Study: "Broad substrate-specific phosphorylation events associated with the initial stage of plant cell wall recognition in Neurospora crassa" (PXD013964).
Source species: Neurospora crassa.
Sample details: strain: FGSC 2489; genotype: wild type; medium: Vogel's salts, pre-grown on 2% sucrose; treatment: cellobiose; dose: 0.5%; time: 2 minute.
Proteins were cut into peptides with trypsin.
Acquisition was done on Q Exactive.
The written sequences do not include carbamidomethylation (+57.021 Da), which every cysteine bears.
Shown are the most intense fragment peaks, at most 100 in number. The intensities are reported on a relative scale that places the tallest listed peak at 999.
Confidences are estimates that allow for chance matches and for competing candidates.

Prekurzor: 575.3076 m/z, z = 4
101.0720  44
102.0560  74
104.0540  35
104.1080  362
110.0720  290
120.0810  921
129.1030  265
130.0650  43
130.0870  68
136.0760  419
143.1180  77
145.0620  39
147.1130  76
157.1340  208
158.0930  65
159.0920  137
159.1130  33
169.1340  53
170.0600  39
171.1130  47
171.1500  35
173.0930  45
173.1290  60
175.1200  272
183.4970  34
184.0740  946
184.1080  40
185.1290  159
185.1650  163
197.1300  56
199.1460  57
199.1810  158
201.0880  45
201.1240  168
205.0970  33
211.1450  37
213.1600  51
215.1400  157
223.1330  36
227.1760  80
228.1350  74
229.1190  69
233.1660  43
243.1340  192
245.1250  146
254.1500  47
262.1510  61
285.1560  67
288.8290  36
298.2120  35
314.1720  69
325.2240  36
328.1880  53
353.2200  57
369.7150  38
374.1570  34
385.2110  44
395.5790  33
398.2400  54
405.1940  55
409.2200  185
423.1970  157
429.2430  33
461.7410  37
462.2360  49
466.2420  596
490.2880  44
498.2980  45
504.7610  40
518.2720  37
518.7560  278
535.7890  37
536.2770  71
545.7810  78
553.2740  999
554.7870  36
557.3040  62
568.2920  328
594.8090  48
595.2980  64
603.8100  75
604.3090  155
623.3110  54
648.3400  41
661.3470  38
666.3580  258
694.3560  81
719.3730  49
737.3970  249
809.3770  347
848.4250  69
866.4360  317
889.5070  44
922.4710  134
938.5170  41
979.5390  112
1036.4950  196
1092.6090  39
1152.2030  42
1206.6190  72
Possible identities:
* IGHDLSADLNVALIEALSGFSR (secure, 99%)
Modified residues: none | Theoretical neutral mass: 2297.2016 Da | Bond coverage: 19 of 21 | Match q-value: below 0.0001 | Protein's organism: Neurospora crassa | Precursor neutral mass: 2297.201 Da
Fragment annotation:
102.0560 → E immonium
110.0720 → H immonium
120.0810 → F immonium
143.1180 → a2
145.0620 → int. SG
157.1340 → int. AL-CO
158.0930 → y1-NH3
171.1130 → b2
173.0930 → int. EA-CO
173.1290 → int. LS-CO
175.1200 → y1
185.1290 → int. AL
199.1810 → int. LI-CO
201.0880 → int. EA
201.1240 → int. LS
205.0970 → int. GF
215.1400 → int. IE-CO
227.1760 → int. LI
228.1350 → int. LN
229.1190 → int. DL
243.1340 → int. IE
245.1250 → y2-NH3
262.1510 → y2
285.1560 → int. NVA
298.2120 → int. ALI
314.1720 → int. IEA
398.2400 → int. LNVA
405.1940 → b8++
409.2200 → y3
423.1970 → b4
461.7410 → b9++
466.2420 → y4
518.2720 → b5-H2O
518.7560 → b10++
536.2770 → b5
553.2740 → y5
568.2920 → b11++
594.8090 → b12-H2O++
595.2980 → b12-NH3++
603.8100 → b12++
623.3110 → b6
648.3400 → y6-H2O
666.3580 → y6
694.3560 → b7
719.3730 → y7-H2O
737.3970 → y7
809.3770 → b8
848.4250 → y8-H2O
866.4360 → y8
922.4710 → b9
938.5170 → y18++
979.5390 → y9
1036.4950 → b10
1092.6090 → y10
1206.6190 → b12